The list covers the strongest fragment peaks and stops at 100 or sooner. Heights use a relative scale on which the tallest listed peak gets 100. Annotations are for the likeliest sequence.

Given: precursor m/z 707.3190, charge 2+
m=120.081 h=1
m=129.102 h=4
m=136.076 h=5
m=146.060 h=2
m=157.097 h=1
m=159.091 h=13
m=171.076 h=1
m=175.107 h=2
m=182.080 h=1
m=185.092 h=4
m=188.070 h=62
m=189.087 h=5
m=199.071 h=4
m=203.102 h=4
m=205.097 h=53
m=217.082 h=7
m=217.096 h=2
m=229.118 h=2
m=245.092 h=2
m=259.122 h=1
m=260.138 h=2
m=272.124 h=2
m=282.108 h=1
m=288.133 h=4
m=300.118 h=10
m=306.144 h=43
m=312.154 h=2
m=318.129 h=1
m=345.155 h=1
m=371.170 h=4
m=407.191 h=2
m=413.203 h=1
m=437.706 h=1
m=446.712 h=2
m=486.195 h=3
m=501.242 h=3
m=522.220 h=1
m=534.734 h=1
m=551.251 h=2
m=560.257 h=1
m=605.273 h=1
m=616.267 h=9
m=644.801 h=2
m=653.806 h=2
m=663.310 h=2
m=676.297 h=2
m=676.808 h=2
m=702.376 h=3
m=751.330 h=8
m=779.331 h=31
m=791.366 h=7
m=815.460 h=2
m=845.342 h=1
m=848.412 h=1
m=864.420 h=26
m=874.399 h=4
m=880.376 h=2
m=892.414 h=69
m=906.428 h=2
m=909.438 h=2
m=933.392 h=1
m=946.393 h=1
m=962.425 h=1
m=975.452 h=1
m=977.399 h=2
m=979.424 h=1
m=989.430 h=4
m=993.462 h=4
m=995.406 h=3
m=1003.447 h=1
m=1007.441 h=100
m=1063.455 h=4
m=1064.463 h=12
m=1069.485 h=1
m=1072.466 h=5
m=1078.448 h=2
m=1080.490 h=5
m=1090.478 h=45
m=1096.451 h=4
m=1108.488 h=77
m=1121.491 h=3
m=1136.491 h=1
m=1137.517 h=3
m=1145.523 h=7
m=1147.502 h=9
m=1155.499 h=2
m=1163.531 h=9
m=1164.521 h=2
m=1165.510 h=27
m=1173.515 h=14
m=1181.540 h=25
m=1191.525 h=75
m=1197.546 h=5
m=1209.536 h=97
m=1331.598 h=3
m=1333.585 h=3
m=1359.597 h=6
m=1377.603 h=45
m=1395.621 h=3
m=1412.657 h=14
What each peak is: 136.08 imm. Y, 159.09 imm. W, 175.11 TT-CO internal, 185.09 TT-H2O internal, 189.09 a2, 199.07 b2-H2O, 203.10 TT internal, 205.10 y1, 217.08 b2, 229.12 ID internal, 288.13 y2-H2O, 300.12 DTT-H2O internal, 306.14 y2, 318.13 DTT internal, 407.19 y3, 437.71 b7-H2O^2, 446.71 b7^2, 501.24 b4, 522.22 y4, 605.27 b10^2, 616.27 b5, 779.33 b6, 864.42 a7, 874.40 b7-H2O, 892.41 b7, 989.43 b8-H2O, 1007.44 b8, 1069.49 y8, 1080.49 a9, 1090.48 b9-H2O, 1108.49 b9, 1181.54 a10, 1191.53 b10-H2O, 1197.55 y9, 1209.54 b10
Match: SEQRDYIDTTW (prob. 0.99)
Molecular formula: C61H88N16O23; Error: +1.9 ppm; Matched intensity: 69%; Bond coverage: 9 of 10; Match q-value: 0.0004; Neutral mass: 1412.623 Da; Order not shown by the fragments: S1-E2

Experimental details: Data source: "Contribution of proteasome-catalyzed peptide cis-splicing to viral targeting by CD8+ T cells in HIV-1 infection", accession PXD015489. The sample originates from Homo sapiens. Experimental condition: strain: C8166; material: T cell line cells; treatment: uninfected; extract: HLA class I-bound peptides (W6/32 immunoprecipitation). The analysis was done without digesting the sample with a protease. Recorded on Orbitrap Fusion Lumos.